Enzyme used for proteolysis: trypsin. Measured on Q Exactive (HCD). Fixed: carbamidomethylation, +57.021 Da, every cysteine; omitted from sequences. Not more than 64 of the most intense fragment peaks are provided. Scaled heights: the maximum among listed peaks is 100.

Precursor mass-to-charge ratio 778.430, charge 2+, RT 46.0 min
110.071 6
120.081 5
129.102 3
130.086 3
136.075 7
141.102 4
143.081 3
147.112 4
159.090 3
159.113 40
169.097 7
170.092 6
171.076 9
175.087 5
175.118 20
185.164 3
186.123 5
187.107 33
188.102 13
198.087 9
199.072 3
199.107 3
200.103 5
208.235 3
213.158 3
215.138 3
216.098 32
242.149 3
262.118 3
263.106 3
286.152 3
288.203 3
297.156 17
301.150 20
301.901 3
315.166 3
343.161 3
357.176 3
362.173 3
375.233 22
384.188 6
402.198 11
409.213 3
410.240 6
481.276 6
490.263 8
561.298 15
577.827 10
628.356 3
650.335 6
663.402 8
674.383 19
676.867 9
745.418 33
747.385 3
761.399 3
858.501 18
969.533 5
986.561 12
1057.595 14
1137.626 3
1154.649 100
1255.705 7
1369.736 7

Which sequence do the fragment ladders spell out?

The 2+ precursor ion, m/z 778.430, has neutral mass 1554.845 Da.

The y ions, taken from the C-terminus, build up from water plus a proton (19.018):
y1 175.118: +156.100 = R
y2 288.203: +113.085 = L/I
y3 375.233: +87.030 = S
y4 490.263: +115.030 = D
y5 561.298: +71.035 = A
y6 674.383: +113.085 = L/I
y7 745.418: +71.035 = A
y8 858.501: +113.083 = L/I
y9 986.561: +128.060 = Q
y10 1057.595: +71.034 = A
y11 1154.649: +97.054 = P
y12 1255.705: +101.056 = T
y13 1369.736: +114.031 = N
Spacing between the final y ion and MH+: 186.12 = tentatively S + V, order unknown

b series, N-terminal residue first, counted from a proton (1.007):
b2 187.107: +186.100 = tentatively S + V, order unknown
b3 301.150: +114.043 = N
b4 402.198: +101.048 = T

So far the sequence reads <186.100>NTPAQLALADSLR, with masses in place of the unread parts. Each L may be isoleucine.

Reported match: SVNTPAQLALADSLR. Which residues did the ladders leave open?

- SV: calculated 186.100, observed 186.100
Its calculated mass is 1554.837 Da, and the precursor gives 1554.845.

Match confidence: 0.99
Annotation:
175.118 → y1
288.203 → y2
375.233 → y3
490.263 → y4
561.298 → y5
674.383 → y6
745.418 → y7
858.501 → y8
986.561 → y9
1057.595 → y10
1154.649 → y11
577.827 → y11++
1255.705 → y12
628.356 → y12++
1369.736 → y13
187.107 → b2
301.150 → b3
402.198 → b4
969.533 → y9-NH3
1137.626 → y11-NH3
676.867 → y13-NH3++
169.097 → b2-H2O
384.188 → b4-H2O
159.113 → a2
188.102 → int NT-CO
198.087 → int NT-H2O
199.107 → int TP
200.103 → int AQ
216.098 → int NT
242.149 → int QL
297.156 → int PAQ
315.166 → int VNT
410.240 → int PAQL
481.276 → int PAQLA